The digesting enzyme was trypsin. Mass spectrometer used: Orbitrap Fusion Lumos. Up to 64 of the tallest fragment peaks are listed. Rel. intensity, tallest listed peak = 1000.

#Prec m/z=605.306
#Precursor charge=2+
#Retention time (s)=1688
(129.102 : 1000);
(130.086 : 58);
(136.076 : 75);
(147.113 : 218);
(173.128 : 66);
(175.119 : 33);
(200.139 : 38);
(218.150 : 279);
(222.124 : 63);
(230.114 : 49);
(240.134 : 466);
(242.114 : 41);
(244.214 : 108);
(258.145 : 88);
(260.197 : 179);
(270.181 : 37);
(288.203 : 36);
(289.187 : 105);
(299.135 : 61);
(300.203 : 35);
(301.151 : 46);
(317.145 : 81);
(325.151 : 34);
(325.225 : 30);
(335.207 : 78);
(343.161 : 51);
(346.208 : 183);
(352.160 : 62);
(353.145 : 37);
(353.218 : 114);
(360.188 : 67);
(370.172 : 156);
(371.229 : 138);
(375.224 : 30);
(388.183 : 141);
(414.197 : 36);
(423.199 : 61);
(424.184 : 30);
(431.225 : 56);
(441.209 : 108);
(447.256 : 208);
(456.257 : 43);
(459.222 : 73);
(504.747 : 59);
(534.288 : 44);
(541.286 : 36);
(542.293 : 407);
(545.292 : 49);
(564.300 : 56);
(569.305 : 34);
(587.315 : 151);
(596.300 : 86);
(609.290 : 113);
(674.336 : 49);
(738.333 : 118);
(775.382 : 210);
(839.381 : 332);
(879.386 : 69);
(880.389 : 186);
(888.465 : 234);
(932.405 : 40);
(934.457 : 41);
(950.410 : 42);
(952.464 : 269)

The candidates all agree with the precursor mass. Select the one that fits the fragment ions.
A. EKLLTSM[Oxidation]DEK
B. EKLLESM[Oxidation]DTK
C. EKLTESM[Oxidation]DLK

Option: C; peptide: EKLTESM[Oxidation]DLK. Counting the matched b and y ions gives 6 for A, 6 for B and 10 for C.

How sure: 0.99
Identified fragments: 147.113 -> y1; 260.197 -> y2; 375.224 -> y3; 609.290 -> y5; 738.333 -> y6; 839.381 -> y7; 952.464 -> y8; 258.145 -> b2; 371.229 -> b3; 950.410 -> b8; 129.102 -> y1-H2O; 130.086 -> y1-NH3; 545.292 -> y5-CH4SO; 674.336 -> y6-CH4SO; 775.382 -> y7-CH4SO; 888.465 -> y8-CH4SO; 934.457 -> y8-H2O; 240.134 -> b2-H2O; 353.218 -> b3-H2O; 932.405 -> b8-H2O; 596.300 -> parent-H2O^2